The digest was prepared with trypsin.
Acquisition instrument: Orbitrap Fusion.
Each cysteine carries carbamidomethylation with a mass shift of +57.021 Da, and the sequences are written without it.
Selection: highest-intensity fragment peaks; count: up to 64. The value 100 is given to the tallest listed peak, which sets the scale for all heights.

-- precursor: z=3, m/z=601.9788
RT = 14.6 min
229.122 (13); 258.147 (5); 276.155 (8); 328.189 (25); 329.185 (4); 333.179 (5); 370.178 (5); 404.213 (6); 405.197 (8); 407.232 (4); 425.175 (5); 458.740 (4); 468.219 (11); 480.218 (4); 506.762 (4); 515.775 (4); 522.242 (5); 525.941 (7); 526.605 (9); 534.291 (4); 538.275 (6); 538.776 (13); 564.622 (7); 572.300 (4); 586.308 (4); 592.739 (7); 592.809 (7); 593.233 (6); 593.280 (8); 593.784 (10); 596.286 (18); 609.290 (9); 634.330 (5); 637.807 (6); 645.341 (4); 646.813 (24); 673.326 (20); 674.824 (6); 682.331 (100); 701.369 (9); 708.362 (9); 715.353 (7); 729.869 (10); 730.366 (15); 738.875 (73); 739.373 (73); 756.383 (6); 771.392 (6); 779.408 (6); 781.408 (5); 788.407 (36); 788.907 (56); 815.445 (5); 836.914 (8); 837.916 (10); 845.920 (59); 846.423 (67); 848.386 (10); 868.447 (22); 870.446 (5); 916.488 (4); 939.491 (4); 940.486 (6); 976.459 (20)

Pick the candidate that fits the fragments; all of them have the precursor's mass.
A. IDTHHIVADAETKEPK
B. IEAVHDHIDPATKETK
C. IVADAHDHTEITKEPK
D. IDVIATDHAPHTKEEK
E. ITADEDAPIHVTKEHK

Option: D; peptide: IDVIATDHAPHTKEEK. b and y ions that find a matching peak: 3 for A, 2 for B, 1 for C, 15 for D and 1 for E.

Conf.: confident
Identified fragments: 229.122 (b2), 258.147 (y2-H2O), 276.155 (y2), 328.189 (b3), 405.197 (y3), 425.175 (int. ATDH), 525.941 (y14 3+), 538.776 (y9 2+), 596.286 (y10 2+), 634.330 (y5), 637.807 (y11-H2O 2+), 646.813 (y11 2+), 673.326 (y12-H2O 2+), 682.331 (y12 2+), 729.869 (y13-H2O 2+), 730.366 (y13-NH3 2+), 738.875 (y13 2+), 739.373 (y13 2+ M+1), 756.383 (b14-NH3 2+), 771.392 (y6), 779.408 (y14-H2O 2+), 788.407 (y14 2+), 788.907 (y14 2+ M+1), 836.914 (y15-H2O 2+), 845.920 (y15 2+), 846.423 (y15 2+ M+1), 868.447 (y7), 939.491 (y8)